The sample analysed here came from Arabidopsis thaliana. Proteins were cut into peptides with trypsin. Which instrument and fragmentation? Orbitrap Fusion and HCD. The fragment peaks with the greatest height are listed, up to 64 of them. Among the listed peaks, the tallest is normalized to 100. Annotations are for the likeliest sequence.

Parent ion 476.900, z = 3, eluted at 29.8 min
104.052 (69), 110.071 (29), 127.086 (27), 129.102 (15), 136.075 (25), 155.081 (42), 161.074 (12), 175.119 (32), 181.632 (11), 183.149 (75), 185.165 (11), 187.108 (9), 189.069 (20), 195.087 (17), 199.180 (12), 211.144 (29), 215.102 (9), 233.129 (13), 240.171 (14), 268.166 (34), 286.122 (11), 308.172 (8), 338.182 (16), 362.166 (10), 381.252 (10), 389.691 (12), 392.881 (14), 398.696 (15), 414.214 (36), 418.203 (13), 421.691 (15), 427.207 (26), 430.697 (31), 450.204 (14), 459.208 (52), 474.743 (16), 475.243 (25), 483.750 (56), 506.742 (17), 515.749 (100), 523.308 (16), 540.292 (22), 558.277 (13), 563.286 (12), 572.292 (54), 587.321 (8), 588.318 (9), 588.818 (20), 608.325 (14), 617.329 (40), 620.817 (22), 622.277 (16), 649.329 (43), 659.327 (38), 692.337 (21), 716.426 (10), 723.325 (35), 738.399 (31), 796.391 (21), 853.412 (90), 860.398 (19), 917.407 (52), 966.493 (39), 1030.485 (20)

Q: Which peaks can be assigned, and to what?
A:
ion	m/z
y8^2	515.749
y7-CH4SO	853.412
int. PI-CO	183.149
M immonium	104.052
y8-CH4SO^2	483.750
y9^2	572.292
y7	917.407
y7^2	459.208
y11^2	649.329
int. GP	155.081
y11-CH4SO^2	617.329
y8-CH4SO	966.493
y5-CH4SO	659.327
y10^3	414.214
y5	723.325
int. GPI	268.166
y1	175.119
y6^2	430.697
H immonium	110.071
int. PI	211.144
int. GP-CO	127.086
y7-CH4SO^2	427.207
y3	475.243
Y immonium	136.075
y10^2	620.817
y9-CH4SO^2	540.292
y6-CH4SO	796.391
b2	189.069
y8	1030.485
y10-CH4SO^2	588.818
y8-H2O^2	506.742
int. GH	195.087
y4	622.277
y2	338.182
y6-CH4SO^2	398.696
y6-H2O^2	421.691
y7-H2O^2	450.204
y4-CH4SO	558.277
a2	161.074
y9-H2O^2	563.286
b3	286.122
y5^2	362.166
int. GPIL	381.252
int. LGH	308.172

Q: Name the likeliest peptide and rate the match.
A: MGPILGHTM[Oxidation]HYR [high]